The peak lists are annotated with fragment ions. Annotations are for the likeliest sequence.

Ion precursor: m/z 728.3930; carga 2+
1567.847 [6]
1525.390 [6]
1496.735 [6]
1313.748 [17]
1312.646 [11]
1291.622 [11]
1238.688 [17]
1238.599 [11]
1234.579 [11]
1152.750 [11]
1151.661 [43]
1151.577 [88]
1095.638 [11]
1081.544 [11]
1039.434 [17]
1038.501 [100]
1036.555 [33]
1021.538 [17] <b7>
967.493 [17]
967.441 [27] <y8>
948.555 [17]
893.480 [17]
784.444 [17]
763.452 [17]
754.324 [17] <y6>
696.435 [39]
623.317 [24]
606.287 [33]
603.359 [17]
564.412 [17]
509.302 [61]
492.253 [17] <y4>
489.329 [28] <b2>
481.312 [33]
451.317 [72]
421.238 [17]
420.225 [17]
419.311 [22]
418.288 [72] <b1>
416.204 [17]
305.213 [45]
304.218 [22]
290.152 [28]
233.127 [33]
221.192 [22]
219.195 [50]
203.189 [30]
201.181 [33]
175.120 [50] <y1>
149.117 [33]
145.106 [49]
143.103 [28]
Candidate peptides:
- (itraq8)-LANVMMGPYR	0.99
Modified residues: an iTRAQ 8-plex tag on the N-terminus
Molecular formula: C57[13C]7H106N17[15N]O16S2
Theoretical neutral mass: 1454.7681 Da
Mass error: +2.3 ppm
Share of listed intensity explained: 16%
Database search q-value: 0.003
Source protein: Vinculin (VCL, P18206)
Residues: 529-538
Observed mass: 1454.771 Da
Residues whose order the peaks leave open: N3-V4, P8-Y9

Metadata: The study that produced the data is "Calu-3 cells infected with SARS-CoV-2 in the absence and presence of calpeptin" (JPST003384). Species sampled: Homo sapiens. Recorded for this sample: strain: Calu-3; material: cells. The digesting enzyme was trypsin. Instrument of acquisition: TripleTOF 5600.